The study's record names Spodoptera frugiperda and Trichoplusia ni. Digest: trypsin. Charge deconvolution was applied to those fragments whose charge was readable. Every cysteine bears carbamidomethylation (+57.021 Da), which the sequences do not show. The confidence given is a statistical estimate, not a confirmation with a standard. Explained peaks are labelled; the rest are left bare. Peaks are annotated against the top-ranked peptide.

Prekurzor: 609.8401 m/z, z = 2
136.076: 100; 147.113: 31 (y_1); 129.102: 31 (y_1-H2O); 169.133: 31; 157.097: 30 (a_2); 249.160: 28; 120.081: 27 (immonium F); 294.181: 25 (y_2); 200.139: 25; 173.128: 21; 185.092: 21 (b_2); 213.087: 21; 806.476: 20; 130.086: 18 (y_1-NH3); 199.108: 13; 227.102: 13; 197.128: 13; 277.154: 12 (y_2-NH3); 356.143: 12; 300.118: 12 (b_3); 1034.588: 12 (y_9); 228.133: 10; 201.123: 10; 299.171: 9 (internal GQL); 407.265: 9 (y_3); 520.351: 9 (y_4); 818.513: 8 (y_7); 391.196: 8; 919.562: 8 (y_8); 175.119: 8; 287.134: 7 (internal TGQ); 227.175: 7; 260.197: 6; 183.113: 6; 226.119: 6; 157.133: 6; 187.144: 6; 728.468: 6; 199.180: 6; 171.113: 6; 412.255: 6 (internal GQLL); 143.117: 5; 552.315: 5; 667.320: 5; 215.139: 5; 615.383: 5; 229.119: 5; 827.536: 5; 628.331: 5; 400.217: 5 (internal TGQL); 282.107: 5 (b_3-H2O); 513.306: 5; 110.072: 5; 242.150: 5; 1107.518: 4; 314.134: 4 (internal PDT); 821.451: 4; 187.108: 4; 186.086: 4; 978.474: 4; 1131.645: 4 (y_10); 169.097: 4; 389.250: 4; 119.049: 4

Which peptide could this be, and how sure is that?
SPDTGQLLIFK
Match confidence: very high
Other possibilities: none in contention

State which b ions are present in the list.
b2 and b3.

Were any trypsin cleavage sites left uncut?
None were missed.

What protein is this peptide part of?
UHRF1-binding protein 1-like isoform X1 (LOC118271114, A0A9R0DQT8, Spodoptera frugiperda), residues 170 to 180; the same sequence is also encoded elsewhere (other genes: 3).